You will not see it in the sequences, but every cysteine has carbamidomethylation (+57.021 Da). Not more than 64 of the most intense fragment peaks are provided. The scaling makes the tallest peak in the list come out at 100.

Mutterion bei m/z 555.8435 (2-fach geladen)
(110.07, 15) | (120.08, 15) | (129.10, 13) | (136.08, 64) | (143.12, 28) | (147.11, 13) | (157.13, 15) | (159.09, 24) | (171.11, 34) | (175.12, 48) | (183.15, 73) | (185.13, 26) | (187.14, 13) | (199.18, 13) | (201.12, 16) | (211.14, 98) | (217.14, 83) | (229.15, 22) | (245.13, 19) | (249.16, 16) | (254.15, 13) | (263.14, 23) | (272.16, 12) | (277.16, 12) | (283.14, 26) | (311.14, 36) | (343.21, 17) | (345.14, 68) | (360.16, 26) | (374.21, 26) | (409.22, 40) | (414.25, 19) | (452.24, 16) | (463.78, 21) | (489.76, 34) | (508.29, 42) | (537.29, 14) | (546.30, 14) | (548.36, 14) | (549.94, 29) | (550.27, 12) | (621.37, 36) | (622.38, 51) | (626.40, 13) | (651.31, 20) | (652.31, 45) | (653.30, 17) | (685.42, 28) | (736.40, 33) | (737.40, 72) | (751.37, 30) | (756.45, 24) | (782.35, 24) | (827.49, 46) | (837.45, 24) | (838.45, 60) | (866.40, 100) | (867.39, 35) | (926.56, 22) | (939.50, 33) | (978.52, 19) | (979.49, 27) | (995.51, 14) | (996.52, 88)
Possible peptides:
* LAVAAHLLFR | confident, 99%
Precursor error: +1.3 ppm
Taxon: Moorella thermoacetica
Order taken from the database: L1-A2, L7-F9
Assignments: 110.07 (Imm-H), 120.08 (Imm-F), 157.13 (a2), 175.12 (y1), 185.13 (b2), 343.21 (y5^2), 414.25 (y7^2), 463.78 (y8^2), 548.36 (y4), 685.42 (y5), 756.45 (y6), 827.49 (y7), 926.56 (y8)
Likely interfering peptide: MLDVSNFER, charge 2, m/z 555.77; its peaks: 245.13 (b2), 360.16 (b3), 652.31 (y5), 751.37 (y6), 866.40 (y7), 979.49 (y8)

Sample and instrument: Taxonomy: Moorella thermoacetica ATCC 39073. Conditions of this sample: strain: ATCC 39073. Digestion protease: trypsin. Instrument: Orbitrap Fusion Lumos (fragmentation by HCD).